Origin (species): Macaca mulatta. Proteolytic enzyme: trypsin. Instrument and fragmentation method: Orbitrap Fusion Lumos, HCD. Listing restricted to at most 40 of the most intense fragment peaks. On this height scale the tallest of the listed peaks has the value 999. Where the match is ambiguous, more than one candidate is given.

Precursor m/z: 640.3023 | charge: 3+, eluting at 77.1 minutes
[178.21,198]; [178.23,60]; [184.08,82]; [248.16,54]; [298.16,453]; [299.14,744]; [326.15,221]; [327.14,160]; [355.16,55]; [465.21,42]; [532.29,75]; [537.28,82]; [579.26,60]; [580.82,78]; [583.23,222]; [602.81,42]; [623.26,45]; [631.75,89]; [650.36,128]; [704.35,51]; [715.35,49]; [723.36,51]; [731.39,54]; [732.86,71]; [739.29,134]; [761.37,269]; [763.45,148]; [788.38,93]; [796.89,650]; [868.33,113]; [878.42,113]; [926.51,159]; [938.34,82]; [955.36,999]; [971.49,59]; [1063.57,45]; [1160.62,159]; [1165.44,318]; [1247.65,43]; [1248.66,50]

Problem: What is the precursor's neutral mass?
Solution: 1917.885 Da, found by subtracting 1.00728 from the m/z and multiplying the difference by 3.

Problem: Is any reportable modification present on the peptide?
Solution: Yes, carbamidomethylation on C6.

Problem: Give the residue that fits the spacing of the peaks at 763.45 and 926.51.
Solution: That is a gap of 163.06, so it matches tyrosine (Y) (residue mass 163.06).

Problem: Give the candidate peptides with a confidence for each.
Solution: YYAGGC[+57.0215]SPHYILNTRF
Estimated probability: 99%

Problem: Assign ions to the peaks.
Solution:
299.14 a2
796.89 y14(2+)
761.37 y13(2+)
327.14 b2
1160.62 y9
926.51 y7
763.45 y6
650.36 y5
878.42 y15(2+)
788.38 y14-NH3(2+)
537.28 y4
580.82 y9(2+)
532.29 y8(2+)
732.86 y12(2+)
704.35 y11(2+)
1063.57 y8
1247.65 y10